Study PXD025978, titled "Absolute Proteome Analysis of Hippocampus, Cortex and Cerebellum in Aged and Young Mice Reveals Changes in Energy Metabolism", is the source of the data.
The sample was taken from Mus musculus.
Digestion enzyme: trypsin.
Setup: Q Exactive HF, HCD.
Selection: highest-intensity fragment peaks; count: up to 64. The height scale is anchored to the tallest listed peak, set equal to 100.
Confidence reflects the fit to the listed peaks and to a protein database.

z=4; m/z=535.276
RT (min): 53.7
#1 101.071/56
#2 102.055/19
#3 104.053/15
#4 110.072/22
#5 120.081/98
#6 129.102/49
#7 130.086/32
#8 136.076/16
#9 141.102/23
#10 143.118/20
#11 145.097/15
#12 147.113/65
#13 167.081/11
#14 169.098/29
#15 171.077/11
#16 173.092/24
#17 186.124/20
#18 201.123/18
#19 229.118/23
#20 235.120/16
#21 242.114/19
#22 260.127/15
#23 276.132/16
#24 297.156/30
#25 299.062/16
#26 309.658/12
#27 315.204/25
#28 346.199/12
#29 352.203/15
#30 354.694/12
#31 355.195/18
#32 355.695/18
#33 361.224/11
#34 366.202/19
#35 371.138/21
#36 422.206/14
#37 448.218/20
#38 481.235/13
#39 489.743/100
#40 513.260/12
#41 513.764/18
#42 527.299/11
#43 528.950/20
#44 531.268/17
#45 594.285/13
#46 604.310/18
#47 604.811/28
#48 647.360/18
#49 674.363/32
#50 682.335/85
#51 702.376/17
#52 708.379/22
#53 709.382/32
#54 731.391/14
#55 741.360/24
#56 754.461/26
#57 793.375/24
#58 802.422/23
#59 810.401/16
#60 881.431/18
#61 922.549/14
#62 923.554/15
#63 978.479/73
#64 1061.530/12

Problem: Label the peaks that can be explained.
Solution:
imm Q 101.071
imm E 102.055
imm H 110.072
imm F 120.081
y1-H2O+ 129.102
y1-NH3+ 130.086
internal PA-CO 141.102
internal TA-CO 145.097
y1+ 147.113
internal PA 169.098
internal TA 173.092
internal PH 235.120
b2+ 276.132
internal PAQ 297.156
y3+ 448.218
y8-NH3++ 481.235
y8++ 489.743
b4-H2O+ 527.299
b9++ 531.268
b5+ 674.363
y5+ 682.335
y6-NH3+ 793.375
b6+ 802.422
y6+ 810.401
y7+ 881.431
y8+ 978.479
b9+ 1061.530

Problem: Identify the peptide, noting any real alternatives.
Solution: FQRLEQSTAVPAQPHWDK 99%

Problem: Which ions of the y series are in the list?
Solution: y1, y3, y5, y6, y7 and y8.

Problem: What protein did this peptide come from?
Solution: Presequence protease, mitochondrial (Pitrm1, Q8K411), residues 288 to 305.

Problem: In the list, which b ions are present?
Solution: b2, b5, b6 and b9.